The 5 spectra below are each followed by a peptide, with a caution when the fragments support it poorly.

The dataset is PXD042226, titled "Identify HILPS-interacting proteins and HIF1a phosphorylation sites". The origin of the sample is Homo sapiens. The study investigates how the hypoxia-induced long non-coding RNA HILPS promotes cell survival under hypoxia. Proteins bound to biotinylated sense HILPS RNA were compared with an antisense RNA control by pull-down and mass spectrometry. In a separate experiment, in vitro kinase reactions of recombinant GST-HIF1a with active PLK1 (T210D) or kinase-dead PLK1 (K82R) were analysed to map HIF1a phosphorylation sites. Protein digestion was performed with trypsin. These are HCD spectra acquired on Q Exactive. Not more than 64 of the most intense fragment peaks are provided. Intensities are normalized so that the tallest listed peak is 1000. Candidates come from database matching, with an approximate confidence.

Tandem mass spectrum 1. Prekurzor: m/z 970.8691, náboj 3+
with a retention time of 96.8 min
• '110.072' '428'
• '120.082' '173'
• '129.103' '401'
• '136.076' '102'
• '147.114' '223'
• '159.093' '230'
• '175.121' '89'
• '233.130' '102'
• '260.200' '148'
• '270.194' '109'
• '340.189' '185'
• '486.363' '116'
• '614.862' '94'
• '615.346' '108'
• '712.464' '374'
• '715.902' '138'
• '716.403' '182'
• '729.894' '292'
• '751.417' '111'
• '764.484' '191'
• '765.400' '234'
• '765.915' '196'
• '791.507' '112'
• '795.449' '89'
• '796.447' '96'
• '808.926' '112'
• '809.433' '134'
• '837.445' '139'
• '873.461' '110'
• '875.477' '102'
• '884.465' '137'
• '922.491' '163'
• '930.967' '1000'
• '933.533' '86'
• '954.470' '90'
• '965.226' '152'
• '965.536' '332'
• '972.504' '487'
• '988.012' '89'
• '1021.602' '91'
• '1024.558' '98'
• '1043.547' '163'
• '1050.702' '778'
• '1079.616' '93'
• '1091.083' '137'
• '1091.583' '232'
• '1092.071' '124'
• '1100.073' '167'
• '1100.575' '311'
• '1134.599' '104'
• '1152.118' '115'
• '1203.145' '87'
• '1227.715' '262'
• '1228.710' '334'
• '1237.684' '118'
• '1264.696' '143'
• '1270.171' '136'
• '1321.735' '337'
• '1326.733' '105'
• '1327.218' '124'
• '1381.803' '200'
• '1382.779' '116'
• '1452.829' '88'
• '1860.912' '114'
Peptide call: RIPVQAVWAGWGHASEN(deam)PKLPELLLK (confidence 99%)
Modified residues: deamidation on N17
Organism: Homo sapiens
Labelled peaks:
• '110.072' '428' [imm. H]
• '120.082' '173' [?]
• '129.103' '401' [y1-H2O]
• '136.076' '102' [?]
• '147.114' '223' [y1]
• '159.093' '230' [imm. W]
• '175.121' '89' [b3-H2O++]
• '233.130' '102' [?]
• '260.200' '148' [y2]
• '270.194' '109' [b2]
• '340.189' '185' [internal-LPE]
• '486.363' '116' [y4]
• '614.862' '94' [?]
• '615.346' '108' [?]
• '712.464' '374' [y6]
• '715.902' '138' [?]
• '716.403' '182' [?]
• '729.894' '292' [b13++]
• '751.417' '111' [?]
• '764.484' '191' [b7]
• '765.400' '234' [b14++]
• '765.915' '196' [?]
• '791.507' '112' [?]
• '795.449' '89' [y14++]
• '796.447' '96' [?]
• '808.926' '112' [b15++]
• '809.433' '134' [b15++ isotope]
• '837.445' '139' [?]
• '873.461' '110' [b16++]
• '875.477' '102' [?]
• '884.465' '137' [?]
• '922.491' '163' [?]
• '930.967' '1000' [b17++]
• '933.533' '86' [b8-NH3]
• '954.470' '90' [?]
• '965.226' '152' [?]
• '965.536' '332' [?]
• '972.504' '487' [y18-NH3++]
• '988.012' '89' [?]
• '1021.602' '91' [b9]
• '1024.558' '98' [?]
• '1043.547' '163' [b19++]
• '1050.702' '778' [y9]
• '1079.616' '93' [?]
• '1091.083' '137' [b20-H2O++]
• '1091.583' '232' [b20-NH3++]
• '1092.071' '124' [?]
• '1100.073' '167' [b20++]
• '1100.575' '311' [b20++ isotope]
• '1134.599' '104' [?]
• '1152.118' '115' [?]
• '1203.145' '87' [?]
• '1227.715' '262' [?]
• '1228.710' '334' [?]
• '1237.684' '118' [?]
• '1264.696' '143' [b11]
• '1270.171' '136' [?]
• '1321.735' '337' [b12]
• '1326.733' '105' [?]
• '1327.218' '124' [?]
• '1381.803' '200' [y12]
• '1382.779' '116' [b25++]
• '1452.829' '88' [y13]
• '1860.912' '114' [b17]

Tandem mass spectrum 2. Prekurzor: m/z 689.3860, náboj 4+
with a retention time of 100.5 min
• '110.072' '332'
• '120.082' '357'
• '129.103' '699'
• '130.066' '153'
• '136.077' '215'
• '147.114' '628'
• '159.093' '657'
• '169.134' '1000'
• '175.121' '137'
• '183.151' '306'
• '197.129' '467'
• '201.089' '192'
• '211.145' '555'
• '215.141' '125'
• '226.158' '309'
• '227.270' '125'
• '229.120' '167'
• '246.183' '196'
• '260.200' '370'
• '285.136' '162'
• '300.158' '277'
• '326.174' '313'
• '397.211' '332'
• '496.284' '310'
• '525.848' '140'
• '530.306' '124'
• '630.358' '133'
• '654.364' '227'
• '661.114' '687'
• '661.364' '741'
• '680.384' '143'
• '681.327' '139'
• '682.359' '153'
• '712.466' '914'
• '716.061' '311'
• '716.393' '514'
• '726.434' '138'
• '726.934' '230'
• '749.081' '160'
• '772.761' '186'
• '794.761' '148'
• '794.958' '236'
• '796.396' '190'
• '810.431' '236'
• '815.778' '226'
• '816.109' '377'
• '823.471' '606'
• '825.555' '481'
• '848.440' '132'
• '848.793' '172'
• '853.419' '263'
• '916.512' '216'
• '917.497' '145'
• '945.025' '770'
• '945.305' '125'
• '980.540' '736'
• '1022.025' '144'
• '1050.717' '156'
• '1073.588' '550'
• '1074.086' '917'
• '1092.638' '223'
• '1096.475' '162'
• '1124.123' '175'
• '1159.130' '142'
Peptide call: IPVQAVWAGWGHASENPKLPELLLK at M+1 (confidence 80%) / IPVQ(deam)AVWAGWGHASENPKLPELLLK (confidence 10%)
Organism: Homo sapiens
Labelled peaks for the leading candidate:
• '110.072' '332' [imm. H]
• '120.082' '357' [?]
• '129.103' '699' [y1-H2O]
• '130.066' '153' [?]
• '136.077' '215' [?]
• '147.114' '628' [y1]
• '159.093' '657' [imm. W]
• '169.134' '1000' [internal-PV-CO]
• '175.121' '137' [?]
• '183.151' '306' [a2]
• '197.129' '467' [internal-PV]
• '201.089' '192' [?]
• '211.145' '555' [b2]
• '215.141' '125' [?]
• '226.158' '309' [internal-PK]
• '227.270' '125' [?]
• '229.120' '167' [?]
• '246.183' '196' [?]
• '260.200' '370' [y2]
• '285.136' '162' [?]
• '300.158' '277' [?]
• '326.174' '313' [?]
• '397.211' '332' [?]
• '496.284' '310' [?]
• '525.848' '140' [y9++]
• '530.306' '124' [y14+++]
• '630.358' '133' [y17+++]
• '654.364' '227' [?]
• '661.114' '687' [?]
• '661.364' '741' [?]
• '680.384' '143' [?]
• '681.327' '139' [?]
• '682.359' '153' [?]
• '712.466' '914' [y6]
• '716.061' '311' [y19+++]
• '716.393' '514' [y19+++ isotope]
• '726.434' '138' [y13++]
• '726.934' '230' [y13++ isotope]
• '749.081' '160' [y20+++]
• '772.761' '186' [y21+++]
• '794.761' '148' [?]
• '794.958' '236' [y14++]
• '796.396' '190' [?]
• '810.431' '236' [?]
• '815.778' '226' [?]
• '816.109' '377' [?]
• '823.471' '606' [y15++]
• '825.555' '481' [y7]
• '848.440' '132' [?]
• '848.793' '172' [?]
• '853.419' '263' [?]
• '916.512' '216' [y16++]
• '917.497' '145' [?]
• '945.025' '770' [y17++]
• '945.305' '125' [?]
• '980.540' '736' [y18++]
• '1022.025' '144' [?]
• '1050.717' '156' [y9]
• '1073.588' '550' [y19++]
• '1074.086' '917' [y19++ isotope]
• '1092.638' '223' [?]
• '1096.475' '162' [?]
• '1124.123' '175' [?]
• '1159.130' '142' [?]

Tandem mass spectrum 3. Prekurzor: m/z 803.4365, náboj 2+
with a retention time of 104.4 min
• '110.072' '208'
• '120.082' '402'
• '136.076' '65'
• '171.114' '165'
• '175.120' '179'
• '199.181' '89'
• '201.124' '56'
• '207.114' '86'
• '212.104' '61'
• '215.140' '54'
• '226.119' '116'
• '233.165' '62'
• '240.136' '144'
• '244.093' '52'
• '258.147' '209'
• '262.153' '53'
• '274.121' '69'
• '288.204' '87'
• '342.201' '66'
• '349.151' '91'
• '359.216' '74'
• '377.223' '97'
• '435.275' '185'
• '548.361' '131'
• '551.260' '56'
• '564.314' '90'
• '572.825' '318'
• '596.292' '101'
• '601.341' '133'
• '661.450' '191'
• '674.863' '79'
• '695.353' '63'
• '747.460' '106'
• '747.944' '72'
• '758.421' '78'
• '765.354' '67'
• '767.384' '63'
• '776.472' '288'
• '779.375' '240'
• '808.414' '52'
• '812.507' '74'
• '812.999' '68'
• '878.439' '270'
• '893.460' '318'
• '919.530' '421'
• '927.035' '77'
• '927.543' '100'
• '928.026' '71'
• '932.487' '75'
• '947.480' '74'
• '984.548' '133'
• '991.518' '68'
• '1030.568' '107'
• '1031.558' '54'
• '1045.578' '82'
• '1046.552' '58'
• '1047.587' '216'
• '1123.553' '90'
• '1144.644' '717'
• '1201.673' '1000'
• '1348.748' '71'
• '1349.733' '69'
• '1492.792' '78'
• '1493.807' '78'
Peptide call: IGSFGPQE(me)DLLFLR (confidence 90%)
Modified residues: methylation on E8
Organism: Homo sapiens
Labelled peaks:
• '110.072' '208' [?]
• '120.082' '402' [imm. F]
• '136.076' '65' [?]
• '171.114' '165' [b2]
• '175.120' '179' [y1]
• '199.181' '89' [?]
• '201.124' '56' [?]
• '207.114' '86' [?]
• '212.104' '61' [?]
• '215.140' '54' [?]
• '226.119' '116' [internal-PQ]
• '233.165' '62' [?]
• '240.136' '144' [b3-H2O]
• '244.093' '52' [?]
• '258.147' '209' [b3]
• '262.153' '53' [?]
• '274.121' '69' [?]
• '288.204' '87' [y2]
• '342.201' '66' [?]
• '349.151' '91' [internal-GSFG]
• '359.216' '74' [?]
• '377.223' '97' [?]
• '435.275' '185' [y3]
• '548.361' '131' [y4]
• '551.260' '56' [?]
• '564.314' '90' [y9-NH3++]
• '572.825' '318' [y9++]
• '596.292' '101' [?]
• '601.341' '133' [y10++]
• '661.450' '191' [y5]
• '674.863' '79' [y11++]
• '695.353' '63' [?]
• '747.460' '106' [?]
• '747.944' '72' [?]
• '758.421' '78' [?]
• '765.354' '67' [?]
• '767.384' '63' [?]
• '776.472' '288' [y6]
• '779.375' '240' [?]
• '808.414' '52' [?]
• '812.507' '74' [?]
• '812.999' '68' [?]
• '878.439' '270' [?]
• '893.460' '318' [?]
• '919.530' '421' [y7]
• '927.035' '77' [?]
• '927.543' '100' [?]
• '928.026' '71' [?]
• '932.487' '75' [?]
• '947.480' '74' [?]
• '984.548' '133' [?]
• '991.518' '68' [?]
• '1030.568' '107' [y8-NH3]
• '1031.558' '54' [?]
• '1045.578' '82' [?]
• '1046.552' '58' [?]
• '1047.587' '216' [y8]
• '1123.553' '90' [?]
• '1144.644' '717' [y9]
• '1201.673' '1000' [y10]
• '1348.748' '71' [y11]
• '1349.733' '69' [?]
• '1492.792' '78' [y13]
• '1493.807' '78' [y13 isotope]

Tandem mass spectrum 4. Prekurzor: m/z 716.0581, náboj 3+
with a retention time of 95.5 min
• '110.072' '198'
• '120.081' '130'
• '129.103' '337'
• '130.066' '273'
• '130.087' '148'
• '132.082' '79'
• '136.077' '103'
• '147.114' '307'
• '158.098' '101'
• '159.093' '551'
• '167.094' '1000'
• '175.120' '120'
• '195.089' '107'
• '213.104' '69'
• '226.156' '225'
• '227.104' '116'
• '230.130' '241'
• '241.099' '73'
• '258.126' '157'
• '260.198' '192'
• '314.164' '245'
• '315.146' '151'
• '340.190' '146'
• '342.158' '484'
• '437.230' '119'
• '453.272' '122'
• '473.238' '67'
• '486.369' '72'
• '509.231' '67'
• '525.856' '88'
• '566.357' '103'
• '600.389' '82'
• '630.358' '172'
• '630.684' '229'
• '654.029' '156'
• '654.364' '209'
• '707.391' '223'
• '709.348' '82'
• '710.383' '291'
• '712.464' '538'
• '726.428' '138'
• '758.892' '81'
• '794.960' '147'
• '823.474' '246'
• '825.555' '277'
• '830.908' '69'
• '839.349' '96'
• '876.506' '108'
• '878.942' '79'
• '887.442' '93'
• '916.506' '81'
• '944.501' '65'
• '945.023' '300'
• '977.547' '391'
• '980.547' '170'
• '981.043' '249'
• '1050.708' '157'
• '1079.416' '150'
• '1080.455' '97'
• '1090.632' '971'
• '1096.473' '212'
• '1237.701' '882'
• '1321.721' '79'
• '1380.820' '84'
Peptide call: WAGWGHASENPKLPELLLK (confidence 99%)
Modified residues: none
Organism: Homo sapiens
Labelled peaks:
• '110.072' '198' [imm. H]
• '120.081' '130' [?]
• '129.103' '337' [y1-H2O]
• '130.066' '273' [?]
• '130.087' '148' [y1-NH3]
• '132.082' '79' [?]
• '136.077' '103' [?]
• '147.114' '307' [y1]
• '158.098' '101' [?]
• '159.093' '551' [imm. W]
• '167.094' '1000' [?]
• '175.120' '120' [?]
• '195.089' '107' [?]
• '213.104' '69' [?]
• '226.156' '225' [?]
• '227.104' '116' [?]
• '230.130' '241' [a2]
• '241.099' '73' [?]
• '258.126' '157' [b2]
• '260.198' '192' [y2]
• '314.164' '245' [?]
• '315.146' '151' [b3]
• '340.190' '146' [internal-LPE]
• '342.158' '484' [?]
• '437.230' '119' [?]
• '453.272' '122' [internal-LPEL]
• '473.238' '67' [?]
• '486.369' '72' [y4]
• '509.231' '67' [?]
• '525.856' '88' [y9++]
• '566.357' '103' [internal-PELLL]
• '600.389' '82' [?]
• '630.358' '172' [?]
• '630.684' '229' [?]
• '654.029' '156' [y18+++]
• '654.364' '209' [y18+++ isotope]
• '707.391' '223' [?]
• '709.348' '82' [b13-NH3++]
• '710.383' '291' [prec-NH3+++]
• '712.464' '538' [y6]
• '726.428' '138' [y13++]
• '758.892' '81' [?]
• '794.960' '147' [y14++]
• '823.474' '246' [y15++]
• '825.555' '277' [y7]
• '830.908' '69' [b15++]
• '839.349' '96' [?]
• '876.506' '108' [?]
• '878.942' '79' [b16-NH3++]
• '887.442' '93' [b16++]
• '916.506' '81' [y16++]
• '944.501' '65' [?]
• '945.023' '300' [y17++]
• '977.547' '391' [?]
• '980.547' '170' [y18++]
• '981.043' '249' [y18++ isotope]
• '1050.708' '157' [y9]
• '1079.416' '150' [?]
• '1080.455' '97' [?]
• '1090.632' '971' [?]
• '1096.473' '212' [b10]
• '1237.701' '882' [?]
• '1321.721' '79' [?]
• '1380.820' '84' [y12]

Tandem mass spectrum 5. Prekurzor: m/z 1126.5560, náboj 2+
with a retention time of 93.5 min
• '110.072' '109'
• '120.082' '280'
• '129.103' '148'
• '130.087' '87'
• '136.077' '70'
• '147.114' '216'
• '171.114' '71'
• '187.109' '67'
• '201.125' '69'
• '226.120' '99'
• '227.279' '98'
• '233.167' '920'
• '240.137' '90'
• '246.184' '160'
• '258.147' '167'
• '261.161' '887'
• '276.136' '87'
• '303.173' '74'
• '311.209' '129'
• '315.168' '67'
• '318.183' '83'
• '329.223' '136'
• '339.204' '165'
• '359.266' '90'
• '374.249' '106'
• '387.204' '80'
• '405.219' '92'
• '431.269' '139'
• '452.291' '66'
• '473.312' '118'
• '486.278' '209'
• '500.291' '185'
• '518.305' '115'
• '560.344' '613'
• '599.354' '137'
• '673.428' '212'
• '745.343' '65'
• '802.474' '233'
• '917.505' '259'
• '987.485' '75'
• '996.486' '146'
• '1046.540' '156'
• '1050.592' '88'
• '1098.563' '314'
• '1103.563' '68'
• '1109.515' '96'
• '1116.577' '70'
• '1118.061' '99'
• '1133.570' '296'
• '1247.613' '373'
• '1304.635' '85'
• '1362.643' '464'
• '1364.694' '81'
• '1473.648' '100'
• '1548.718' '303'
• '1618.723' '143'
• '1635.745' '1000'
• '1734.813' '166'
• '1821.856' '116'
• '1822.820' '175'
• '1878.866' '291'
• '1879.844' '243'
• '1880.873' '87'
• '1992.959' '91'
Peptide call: FIIGSVSE(cam)DNSEDEISNLVK (confidence 85%) / none of these (confidence 15%)
Modified residues: carbamidomethylation on E8
Organism: Homo sapiens
Labelled peaks:
• '110.072' '109' [?]
• '120.082' '280' [imm. F]
• '129.103' '148' [y1-H2O]
• '130.087' '87' [y1-NH3]
• '136.077' '70' [?]
• '147.114' '216' [y1]
• '171.114' '71' [internal-IG]
• '187.109' '67' [internal-SV]
• '201.125' '69' [internal-IS]
• '226.120' '99' [?]
• '227.279' '98' [?]
• '233.167' '920' [a2]
• '240.137' '90' [internal-IGS-H2O]
• '246.184' '160' [y2]
• '258.147' '167' [internal-IGS]
• '261.161' '887' [b2]
• '276.136' '87' [?]
• '303.173' '74' [?]
• '311.209' '129' [?]
• '315.168' '67' [internal-ISN]
• '318.183' '83' [?]
• '329.223' '136' [?]
• '339.204' '165' [?]
• '359.266' '90' [y3]
• '374.249' '106' [b3]
• '387.204' '80' [?]
• '405.219' '92' [?]
• '431.269' '139' [b4]
• '452.291' '66' [?]
• '473.312' '118' [y4]
• '486.278' '209' [?]
• '500.291' '185' [b5-H2O]
• '518.305' '115' [b5]
• '560.344' '613' [y5]
• '599.354' '137' [b6-H2O]
• '673.428' '212' [y6]
• '745.343' '65' [?]
• '802.474' '233' [y7]
• '917.505' '259' [y8]
• '987.485' '75' [b9-H2O]
• '996.486' '146' [y18++]
• '1046.540' '156' [y9]
• '1050.592' '88' [?]
• '1098.563' '314' [?]
• '1103.563' '68' [?]
• '1109.515' '96' [?]
• '1116.577' '70' [?]
• '1118.061' '99' [prec-NH3++]
• '1133.570' '296' [y10]
• '1247.613' '373' [y11]
• '1304.635' '85' [?]
• '1362.643' '464' [y12]
• '1364.694' '81' [?]
• '1473.648' '100' [?]
• '1548.718' '303' [y13]
• '1618.723' '143' [y14-NH3]
• '1635.745' '1000' [y14]
• '1734.813' '166' [y15]
• '1821.856' '116' [y16]
• '1822.820' '175' [?]
• '1878.866' '291' [y17]
• '1879.844' '243' [?]
• '1880.873' '87' [?]
• '1992.959' '91' [?]